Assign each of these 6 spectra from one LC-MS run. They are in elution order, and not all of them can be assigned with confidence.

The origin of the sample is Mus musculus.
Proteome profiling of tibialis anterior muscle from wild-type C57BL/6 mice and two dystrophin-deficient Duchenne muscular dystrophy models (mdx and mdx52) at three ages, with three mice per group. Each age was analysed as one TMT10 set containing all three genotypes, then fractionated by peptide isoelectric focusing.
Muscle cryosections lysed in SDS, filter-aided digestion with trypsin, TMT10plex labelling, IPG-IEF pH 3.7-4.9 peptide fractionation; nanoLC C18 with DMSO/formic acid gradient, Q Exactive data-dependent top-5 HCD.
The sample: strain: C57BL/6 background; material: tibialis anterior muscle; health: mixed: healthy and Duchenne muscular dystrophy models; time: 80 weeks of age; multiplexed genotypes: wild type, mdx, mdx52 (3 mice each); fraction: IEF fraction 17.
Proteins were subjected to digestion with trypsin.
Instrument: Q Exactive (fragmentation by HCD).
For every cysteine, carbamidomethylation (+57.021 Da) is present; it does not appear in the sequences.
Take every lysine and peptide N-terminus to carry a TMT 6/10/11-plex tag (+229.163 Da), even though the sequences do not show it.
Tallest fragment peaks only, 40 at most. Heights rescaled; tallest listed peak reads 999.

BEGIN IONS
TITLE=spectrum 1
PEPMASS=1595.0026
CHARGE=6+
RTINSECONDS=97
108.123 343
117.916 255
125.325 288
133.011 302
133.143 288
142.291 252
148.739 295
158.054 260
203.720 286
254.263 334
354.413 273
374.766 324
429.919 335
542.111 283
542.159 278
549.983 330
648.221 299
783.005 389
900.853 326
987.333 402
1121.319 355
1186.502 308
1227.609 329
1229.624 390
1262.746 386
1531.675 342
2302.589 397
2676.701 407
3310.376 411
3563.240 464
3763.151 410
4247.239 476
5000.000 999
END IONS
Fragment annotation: nothing assigned
Best match: no peptide assigned
Precursor neutral mass: 9563.972 Da

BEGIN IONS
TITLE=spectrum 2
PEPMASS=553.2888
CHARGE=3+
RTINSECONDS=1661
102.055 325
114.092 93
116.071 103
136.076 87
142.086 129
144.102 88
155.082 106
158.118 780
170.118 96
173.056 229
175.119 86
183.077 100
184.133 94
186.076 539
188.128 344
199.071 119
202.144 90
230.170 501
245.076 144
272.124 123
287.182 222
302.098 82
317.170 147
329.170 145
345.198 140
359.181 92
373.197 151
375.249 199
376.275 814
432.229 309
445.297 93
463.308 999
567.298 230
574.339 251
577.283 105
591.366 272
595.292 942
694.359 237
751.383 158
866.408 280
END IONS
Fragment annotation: nothing assigned
Best match: no confident match
Precursor neutral mass: 1656.845 Da

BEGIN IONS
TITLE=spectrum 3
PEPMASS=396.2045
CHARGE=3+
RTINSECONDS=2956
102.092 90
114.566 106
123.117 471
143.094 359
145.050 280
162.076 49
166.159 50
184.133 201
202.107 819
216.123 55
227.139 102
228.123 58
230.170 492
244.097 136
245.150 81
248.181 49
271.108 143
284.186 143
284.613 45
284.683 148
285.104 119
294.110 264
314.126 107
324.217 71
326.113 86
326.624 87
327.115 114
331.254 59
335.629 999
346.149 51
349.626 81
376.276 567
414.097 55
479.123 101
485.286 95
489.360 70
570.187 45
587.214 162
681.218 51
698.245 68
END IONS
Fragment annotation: nothing assigned
Best match: none found
Precursor neutral mass: 1185.592 Da

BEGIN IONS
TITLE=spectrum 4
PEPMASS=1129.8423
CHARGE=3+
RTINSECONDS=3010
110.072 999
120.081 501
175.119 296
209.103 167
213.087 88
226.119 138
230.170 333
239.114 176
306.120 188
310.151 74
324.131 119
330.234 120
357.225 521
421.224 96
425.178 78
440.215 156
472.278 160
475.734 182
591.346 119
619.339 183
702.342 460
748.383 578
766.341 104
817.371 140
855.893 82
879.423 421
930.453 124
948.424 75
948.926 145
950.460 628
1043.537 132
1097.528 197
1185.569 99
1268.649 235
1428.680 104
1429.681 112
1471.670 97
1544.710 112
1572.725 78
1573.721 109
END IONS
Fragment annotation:
| m/z | ion |
|---|---|
| 175.119 | y1 +R |
| 421.224 | y3 +M(ox)V |
| 766.341 | y6 +TED |
| 619.339 | b3 +QNF |
| 748.383 | b4 +E |
| 879.423 | b5 +M |
| 950.460 | b6 +A |
| 1097.528 | b7 +F |
| 1471.670 | b11 |
| 1572.725 | b12 +T |
| 948.424 | b15++ +HAD |
| 357.225 | y3-CH4SO |
| 702.342 | y6-CH4SO |
| 817.371 | y7-CH4SO |
| 930.453 | y8-CH4SO |
| 1043.537 | y9-CH4SO |
| 1268.649 | y11-CH4SO |
| 1428.680 | y12-CH4SO |
| 330.234 | a1 |
| 591.346 | a3 |
| 209.103 | int. HA |
| 226.119 | int. PQ |
| 239.114 | int. TH |
| 310.151 | int. THA |
| 324.131 | int. HAD |
| 425.178 | int. THAD |
| 110.072 | immonium H |
| 120.081 | immonium F |
| 230.170 | tag ion |
| 948.926 | b15++ 13C |
| 1429.681 | y12-CH4SO 13C |
| 1573.721 | b12 13C |
Best match: QNFEMAFSSAETHADCPQLLDTEDM(ox)VR, 90%
Monoisotopic mass: 3386.5056 Da; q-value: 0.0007; Precursor neutral mass: 3386.505 Da

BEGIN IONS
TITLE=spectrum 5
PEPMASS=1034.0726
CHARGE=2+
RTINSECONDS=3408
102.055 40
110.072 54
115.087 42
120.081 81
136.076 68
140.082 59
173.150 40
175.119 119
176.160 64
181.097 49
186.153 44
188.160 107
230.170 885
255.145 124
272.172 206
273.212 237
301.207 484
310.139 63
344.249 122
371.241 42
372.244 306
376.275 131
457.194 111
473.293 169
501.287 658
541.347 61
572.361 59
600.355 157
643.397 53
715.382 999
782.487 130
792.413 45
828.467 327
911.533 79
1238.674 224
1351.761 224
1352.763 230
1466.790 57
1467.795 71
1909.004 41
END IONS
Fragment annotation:
| m/z | ion |
|---|---|
| 376.275 | y1 +K |
| 1352.763 | y9 |
| 1466.790 | y11 +GG |
| 301.207 | b1 +A |
| 372.244 | b2 +A |
| 473.293 | b3 +T |
| 715.382 | b7 |
| 911.533 | b9 +PV |
| 1238.674 | y8-NH3 |
| 273.212 | a1 |
| 344.249 | a2 |
| 136.076 | immonium Y |
| 230.170 | tag ion |
| 1467.795 | y11 13C |
Best match: AATGAGGPVSLTYRCK, 60% or anything else, 40%
Precursor neutral mass: 2066.131 Da

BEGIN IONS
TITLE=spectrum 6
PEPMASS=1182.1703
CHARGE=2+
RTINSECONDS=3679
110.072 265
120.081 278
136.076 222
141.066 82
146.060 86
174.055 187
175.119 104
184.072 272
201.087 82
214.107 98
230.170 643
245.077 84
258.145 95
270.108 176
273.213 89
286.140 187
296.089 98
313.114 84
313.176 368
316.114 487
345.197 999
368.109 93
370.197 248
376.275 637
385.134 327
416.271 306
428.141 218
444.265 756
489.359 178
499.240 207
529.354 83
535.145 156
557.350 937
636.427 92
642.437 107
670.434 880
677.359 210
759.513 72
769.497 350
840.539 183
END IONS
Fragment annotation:
| m/z | ion |
|---|---|
| 376.275 | y1 +K |
| 489.359 | y2 +L |
| 636.427 | y3 +F |
| 345.197 | b1 +D |
| 444.265 | b2 +V |
| 557.350 | b3 +L |
| 670.434 | b4 +L |
| 769.497 | b5 +V |
| 840.539 | b6 +A |
| 416.271 | a2 |
| 529.354 | a3 |
| 642.437 | a4 |
| 120.081 | immonium F |
| 230.170 | tag ion |
Best match: DVLLVAQGEMALEEFLK, 99%
Monoisotopic mass: 2362.3224 Da; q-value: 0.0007; From protein: Cytoplasmic dynein 1 heavy chain 1 (Dync1h1, Q9JHU4); Residues: 1446-1462; Taxon: Mus musculus; Precursor neutral mass: 2362.326 Da